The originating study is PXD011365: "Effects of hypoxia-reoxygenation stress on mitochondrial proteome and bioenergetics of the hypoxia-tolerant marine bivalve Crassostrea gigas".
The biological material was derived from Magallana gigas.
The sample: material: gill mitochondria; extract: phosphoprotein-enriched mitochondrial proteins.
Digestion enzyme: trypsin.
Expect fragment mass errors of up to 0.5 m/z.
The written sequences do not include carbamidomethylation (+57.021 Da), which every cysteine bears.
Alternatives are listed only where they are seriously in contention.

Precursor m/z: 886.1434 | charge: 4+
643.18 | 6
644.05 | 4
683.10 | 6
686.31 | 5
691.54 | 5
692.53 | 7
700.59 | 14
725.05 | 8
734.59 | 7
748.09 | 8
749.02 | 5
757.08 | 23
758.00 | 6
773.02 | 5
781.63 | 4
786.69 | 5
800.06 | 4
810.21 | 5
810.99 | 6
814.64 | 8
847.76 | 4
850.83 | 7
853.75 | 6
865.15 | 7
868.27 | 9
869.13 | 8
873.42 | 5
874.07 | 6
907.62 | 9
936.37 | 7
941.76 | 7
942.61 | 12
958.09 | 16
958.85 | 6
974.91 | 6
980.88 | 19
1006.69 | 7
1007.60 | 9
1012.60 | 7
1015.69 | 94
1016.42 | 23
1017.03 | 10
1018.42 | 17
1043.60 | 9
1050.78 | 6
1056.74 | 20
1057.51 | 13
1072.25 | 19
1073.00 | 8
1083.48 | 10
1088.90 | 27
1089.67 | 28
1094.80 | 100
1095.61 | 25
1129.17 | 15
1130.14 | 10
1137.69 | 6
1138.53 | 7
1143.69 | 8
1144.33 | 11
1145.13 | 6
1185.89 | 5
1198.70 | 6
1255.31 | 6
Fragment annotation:
b12++	700.59
b13++	757.08
y15++	907.62
y16++ or b17++	958.09
y17++	1015.69
y26+++	1018.42
y27+++	1056.74
y18++	1072.25
b19++ or y28+++	1094.80
y19++	1129.17
y29+++ or a10	1143.69
Peptide call: LFNDIDTHNTNNIDTGELCEYFSNHLGEMK (confidence 99%)
Molecular formula: C151H225N41O54S2
Theoretical neutral mass: 3540.5562 Da
Explained intensity: 42%
Observed mass: 3540.544 Da
Order taken from the database: L1-N3, I5-N11, D14-T15, G16-K30